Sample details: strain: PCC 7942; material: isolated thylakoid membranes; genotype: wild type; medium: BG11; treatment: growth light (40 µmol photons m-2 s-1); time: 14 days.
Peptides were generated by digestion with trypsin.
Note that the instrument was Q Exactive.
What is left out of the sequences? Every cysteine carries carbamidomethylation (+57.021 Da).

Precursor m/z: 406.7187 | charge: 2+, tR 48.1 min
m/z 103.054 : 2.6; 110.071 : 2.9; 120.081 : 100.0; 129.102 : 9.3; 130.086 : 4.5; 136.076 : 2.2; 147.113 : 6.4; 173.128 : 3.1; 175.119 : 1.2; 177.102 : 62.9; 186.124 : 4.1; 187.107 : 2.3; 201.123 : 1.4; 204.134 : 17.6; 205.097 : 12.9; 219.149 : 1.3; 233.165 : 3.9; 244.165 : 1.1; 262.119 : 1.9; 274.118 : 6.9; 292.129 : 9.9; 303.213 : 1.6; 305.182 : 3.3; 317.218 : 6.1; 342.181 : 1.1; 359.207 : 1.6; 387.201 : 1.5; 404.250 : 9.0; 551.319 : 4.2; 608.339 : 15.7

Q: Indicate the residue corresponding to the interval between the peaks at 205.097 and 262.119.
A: The gap is 57.022, which matches glycine (G), residue mass 57.021.

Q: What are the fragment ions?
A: 147.113 = y1 | 204.134 = y2 | 317.218 = y3 | 404.250 = y4 | 551.319 = y5 | 608.339 = y6 | 205.097 = b2 | 262.119 = b3 | 129.102 = y1-H2O | 130.086 = y1-NH3 | 186.124 = y2-H2O | 187.107 = y2-NH3 | 177.102 = a2 | 173.128 = internal SL-CO | 201.123 = internal SL | 274.118 = internal GFS-H2O | 292.129 = internal GFS | 120.081 = imm. F

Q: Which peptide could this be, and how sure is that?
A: GFGFSLGK
P(correct): 0.99